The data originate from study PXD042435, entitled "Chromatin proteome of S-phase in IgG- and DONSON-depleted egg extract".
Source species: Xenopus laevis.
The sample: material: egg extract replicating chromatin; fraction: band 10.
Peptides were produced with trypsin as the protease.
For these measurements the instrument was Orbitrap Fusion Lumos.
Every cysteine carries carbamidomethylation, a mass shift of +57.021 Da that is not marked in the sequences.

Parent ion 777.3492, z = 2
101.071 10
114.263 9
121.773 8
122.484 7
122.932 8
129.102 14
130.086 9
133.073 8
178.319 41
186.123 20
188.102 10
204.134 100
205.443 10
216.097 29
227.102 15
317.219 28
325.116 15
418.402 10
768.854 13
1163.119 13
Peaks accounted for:
101.071 a_1
129.102 y_1-H2O
130.086 y_1-NH3
186.123 y_2-H2O
188.102 a_2
204.134 y_2
216.097 b_2
227.102 int. PE
317.219 y_3
Putative peptide: QSSGPEDNM[Oxidation]FQIGK
Est. probability: 0.60
Alternative assignments: anything else (0.40)
Neutral mass: 1552.684 Da